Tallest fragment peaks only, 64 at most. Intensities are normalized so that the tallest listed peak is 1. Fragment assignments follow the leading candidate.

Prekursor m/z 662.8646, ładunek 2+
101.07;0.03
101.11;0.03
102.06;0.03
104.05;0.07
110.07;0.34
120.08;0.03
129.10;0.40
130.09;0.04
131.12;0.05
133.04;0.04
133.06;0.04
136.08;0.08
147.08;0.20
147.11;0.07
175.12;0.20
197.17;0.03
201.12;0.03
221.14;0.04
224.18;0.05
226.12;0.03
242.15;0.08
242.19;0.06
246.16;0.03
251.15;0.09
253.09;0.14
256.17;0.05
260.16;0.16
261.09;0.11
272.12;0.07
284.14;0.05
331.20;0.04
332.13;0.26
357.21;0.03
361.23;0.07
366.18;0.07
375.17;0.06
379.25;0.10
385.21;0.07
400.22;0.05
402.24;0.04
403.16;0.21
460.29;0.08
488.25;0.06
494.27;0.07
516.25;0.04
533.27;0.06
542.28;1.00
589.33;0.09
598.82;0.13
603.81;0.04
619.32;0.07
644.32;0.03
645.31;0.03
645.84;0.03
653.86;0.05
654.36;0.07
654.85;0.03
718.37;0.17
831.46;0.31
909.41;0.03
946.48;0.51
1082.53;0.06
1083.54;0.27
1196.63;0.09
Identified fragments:
y1 175.12
y2 246.16
y4 460.29
y5 589.33
y6 718.37
y7 831.46
y8 946.48
y9 1083.54
y9^2 542.28
y10 1196.63
y10^2 598.82
b2 242.19
b3 379.25
b4 494.27
y9-18^2 533.27
b2-18 224.18
b3-18 361.23
a1 101.11
parent-18^2 653.86
int(LH) 251.15
int(HD) 253.09
int(LHD) 366.18
imm. E 102.06
imm. H 110.07
parent-18^2 13C 654.36
Best candidate: KLHDLEETLAR
Match probability: 0.99
Next best: n/a
Monoisotopic mass: 1323.7147 Da | Error: -0.0 ppm | Intensity explained: 59% | Bond coverage: 9 of 10 | Source protein: Major antigen-like (LOC116302482, A0A6P8ILJ0) | Neutral mass: 1323.715 Da

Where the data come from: Derived from Actinia fragacea. Proteins were digested with trypsin. Fragmentation: HCD; instrument: Q Exactive HF.